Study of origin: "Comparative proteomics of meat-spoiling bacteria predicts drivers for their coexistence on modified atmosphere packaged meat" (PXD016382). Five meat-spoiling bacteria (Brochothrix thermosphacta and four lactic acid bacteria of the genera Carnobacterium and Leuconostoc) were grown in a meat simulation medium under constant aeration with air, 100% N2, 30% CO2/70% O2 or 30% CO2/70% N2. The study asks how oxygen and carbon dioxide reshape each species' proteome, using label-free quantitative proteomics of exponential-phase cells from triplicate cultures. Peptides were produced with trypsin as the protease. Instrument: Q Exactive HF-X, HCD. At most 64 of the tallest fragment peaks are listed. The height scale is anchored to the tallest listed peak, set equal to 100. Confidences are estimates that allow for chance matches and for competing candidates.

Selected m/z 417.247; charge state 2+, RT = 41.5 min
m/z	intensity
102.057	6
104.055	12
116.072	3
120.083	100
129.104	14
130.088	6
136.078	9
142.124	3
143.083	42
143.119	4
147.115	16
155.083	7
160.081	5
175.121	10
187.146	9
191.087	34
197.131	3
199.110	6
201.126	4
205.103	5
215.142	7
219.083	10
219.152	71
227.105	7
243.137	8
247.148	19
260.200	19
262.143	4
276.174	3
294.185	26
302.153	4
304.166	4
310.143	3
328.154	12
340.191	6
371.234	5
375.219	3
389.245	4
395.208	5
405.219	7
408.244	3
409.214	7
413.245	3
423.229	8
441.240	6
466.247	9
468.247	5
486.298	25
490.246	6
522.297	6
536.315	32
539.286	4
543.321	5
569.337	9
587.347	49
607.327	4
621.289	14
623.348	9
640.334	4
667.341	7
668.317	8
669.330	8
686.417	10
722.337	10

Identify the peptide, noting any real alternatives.
  FVTPELK	0.99

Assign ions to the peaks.
102.057 -> imm. E, 120.083 -> imm. F, 129.104 -> y1-H2O, 130.088 -> y1-NH3, 147.115 -> y1, 199.110 -> internal-TP, 201.126 -> internal-VT, 215.142 -> internal-EL-CO, 219.152 -> a2, 227.105 -> internal-PE, 243.137 -> internal-EL, 247.148 -> b2, 260.200 -> y2, 310.143 -> internal-TPE-H2O, 328.154 -> internal-TPE, 340.191 -> internal-PEL, 371.234 -> y3-H2O, 389.245 -> y3, 408.244 -> precursor-H2O(2+), 441.240 -> internal-TPEL, 486.298 -> y4, 569.337 -> y5-H2O, 587.347 -> y5, 686.417 -> y6

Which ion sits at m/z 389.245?
It is y3 at m/z 389.245: the last 3 residues (ELK), charge 1+.

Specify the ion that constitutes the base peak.
The signal at m/z 120.083 corresponds to imm. F, namely the immonium ion of phenylalanine.

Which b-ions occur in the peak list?
b2.